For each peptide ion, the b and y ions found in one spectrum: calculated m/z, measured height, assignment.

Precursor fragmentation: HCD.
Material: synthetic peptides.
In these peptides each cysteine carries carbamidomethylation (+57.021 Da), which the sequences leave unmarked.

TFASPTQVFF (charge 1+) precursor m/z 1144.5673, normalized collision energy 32
166.086,19 "y1+"|249.123,100 "b2+"|313.155,53 "y2+"
320.160,70 "b3+"|407.193,54 "b4+"|504.245,24 "b5+"
540.282,14 "y4+"|605.293,15 "b6+"|733.352,33 "b7+"
738.382,36 "y6+"|832.420,26 "b8+"

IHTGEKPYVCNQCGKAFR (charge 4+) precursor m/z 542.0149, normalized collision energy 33
175.119,16 "y1+"|251.150,100 "b2+"|289.674,2 "y5++"
322.187,12 "y2+"|352.198,11 "b3+"|369.689,10 "y6++"
393.224,43 "y3+"|409.219,1 "b4+"|433.719,9 "y7++"
463.740,3 "b8++"|468.217,2 "y11+++"|490.740,10 "y8++"
500.568,37 "y12+++"|513.274,6 "b9++"|521.319,10 "y4+"
538.262,21 "b5+"|543.266,11 "y13+++"|570.755,53 "y9++"
578.341,49 "y5+"|586.280,2 "y14+++"|593.290,4 "b10++"
605.287,13 "y15+++"|620.290,53 "y10++"|638.970,73 "y16+++"
650.311,4 "b11++"|666.357,6 "b6+"|684.656,9 "y17+++"
701.821,31 "y11++"|714.340,2 "b12++"|738.372,40 "y6+"
750.348,99 "y12++"|814.395,7 "y13++"|866.430,11 "y7+"
907.427,4 "y15++"|957.951,1 "y16++"|980.473,14 "y8+"
1025.542,2 "b9+"|1140.504,15 "y9+"|1239.572,5 "y10+"
1402.635,1 "y11+"|1499.688,2 "y12+"

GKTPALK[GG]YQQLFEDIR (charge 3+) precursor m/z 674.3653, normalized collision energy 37
175.119,18 "y1+"|186.124,45 "b2+"|228.134,7 "b5++"
287.171,18 "b3+"|288.203,100 "y2+"|384.224,2 "b4+"
403.230,9 "y3+"|455.261,3 "b5+"|532.273,9 "y4+"
551.306,1 "b9++"|568.345,4 "b6+"|679.341,35 "y5+"
727.375,1 "y10++"|792.425,27 "y6+"|810.483,2 "b7+"
867.962,2 "y13++"|920.484,20 "y7+"|1048.542,16 "y8+"
1211.605,22 "y9+"|1453.743,5 "y10+"|1566.828,2 "y11+"
1637.865,1 "y12+"